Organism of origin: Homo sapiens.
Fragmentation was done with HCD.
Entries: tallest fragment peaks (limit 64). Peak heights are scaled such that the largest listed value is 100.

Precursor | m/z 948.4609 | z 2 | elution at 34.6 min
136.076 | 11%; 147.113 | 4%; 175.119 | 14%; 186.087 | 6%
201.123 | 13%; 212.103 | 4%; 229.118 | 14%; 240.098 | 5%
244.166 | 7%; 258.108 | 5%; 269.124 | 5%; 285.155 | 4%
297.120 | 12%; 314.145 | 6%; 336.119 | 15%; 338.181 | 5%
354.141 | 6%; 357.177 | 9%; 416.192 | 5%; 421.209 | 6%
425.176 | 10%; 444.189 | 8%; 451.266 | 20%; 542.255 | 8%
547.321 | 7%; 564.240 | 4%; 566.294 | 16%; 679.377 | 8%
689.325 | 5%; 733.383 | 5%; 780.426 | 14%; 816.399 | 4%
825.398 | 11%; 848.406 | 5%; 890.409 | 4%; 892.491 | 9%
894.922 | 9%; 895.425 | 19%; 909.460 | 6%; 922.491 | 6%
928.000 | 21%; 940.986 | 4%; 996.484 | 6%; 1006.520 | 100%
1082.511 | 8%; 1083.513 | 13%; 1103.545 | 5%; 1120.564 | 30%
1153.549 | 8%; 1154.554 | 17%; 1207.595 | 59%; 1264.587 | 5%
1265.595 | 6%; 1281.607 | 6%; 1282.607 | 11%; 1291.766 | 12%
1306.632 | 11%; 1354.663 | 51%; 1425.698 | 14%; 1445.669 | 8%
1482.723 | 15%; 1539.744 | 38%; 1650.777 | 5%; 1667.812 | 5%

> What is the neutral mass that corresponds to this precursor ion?
1894.907 Da, where the mass equals 2 times (m/z − 1.00728).

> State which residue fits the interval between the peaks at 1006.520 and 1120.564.
The gap comes to 114.044. The residue that fits is asparagine (N), residue mass 114.043.

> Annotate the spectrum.
y1 +R	175.119
y2 +Y	338.181
y3 +L	451.266
y4 +D	566.294
y5 +L	679.377
y6 +T	780.426
y7 +E	909.460
y8 +P	1006.520
y9 +N	1120.564
y10 +S	1207.595
y11 +F	1354.663
y12 +A	1425.698
y13 +G	1482.723
y14 +G	1539.744
y15 +Q	1667.812
b2 +VE	229.118
b3 +Q	357.177
b6 +GGA	542.255
b7 +F	689.325
y9-NH3	1103.545
y15-NH3	1650.777
y15-H2O 2+	825.398
a2	201.123
QG internal	186.087
NP internal	212.103
EQ-H2O internal	240.098
EQ internal	258.108
QGGA internal	314.145
immonium Y	136.076

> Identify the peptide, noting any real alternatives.
VEQGGAFSNPETLDLYR 0.99
Probably co-isolated: YGDLYQASFDADSATLR, 2+, precursor 946.94. Ions: b3 336.119, y5 547.321, y7 733.383, y8 848.406, y10 1082.511, y11 1153.549, y12 1281.607